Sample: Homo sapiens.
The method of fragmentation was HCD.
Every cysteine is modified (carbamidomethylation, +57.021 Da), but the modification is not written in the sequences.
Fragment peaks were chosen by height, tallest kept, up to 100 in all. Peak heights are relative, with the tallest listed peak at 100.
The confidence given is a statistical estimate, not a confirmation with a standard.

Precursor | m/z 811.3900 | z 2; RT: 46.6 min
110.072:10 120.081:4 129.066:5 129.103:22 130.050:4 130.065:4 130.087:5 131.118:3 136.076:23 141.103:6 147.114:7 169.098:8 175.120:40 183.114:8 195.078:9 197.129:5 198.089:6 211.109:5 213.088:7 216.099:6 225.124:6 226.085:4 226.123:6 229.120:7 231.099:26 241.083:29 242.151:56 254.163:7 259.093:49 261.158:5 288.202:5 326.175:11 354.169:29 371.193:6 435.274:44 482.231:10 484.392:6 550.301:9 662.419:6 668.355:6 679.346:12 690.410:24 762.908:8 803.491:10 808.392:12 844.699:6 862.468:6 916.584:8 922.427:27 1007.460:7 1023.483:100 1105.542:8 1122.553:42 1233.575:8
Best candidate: EEIQVTNEEDFIR
Reliability: almost certain, 99%
Modified residues: none; Molecular formula: C69H108N18O27; Calculated monoisotopic mass: 1620.7631 Da; Matched intensity: 67%; Order not shown by the fragments: I3-Q4
Fragment matches: 120.081 = imm F; 175.120 = y1; 198.089 = internal TN-H2O; 216.099 = internal TN; 231.099 = a2; 241.083 = b2-H2O; 242.151 = internal IQ; 259.093 = b2; 288.202 = y2; 354.169 = b3-H2O; 371.193 = internal EIQ; 435.274 = y3; 482.231 = b4-H2O; 550.301 = y4; 679.346 = y5; 808.392 = y6; 922.427 = y7; 1023.483 = y8; 1105.542 = y9-NH3; 1122.553 = y9; 1233.575 = y10-NH3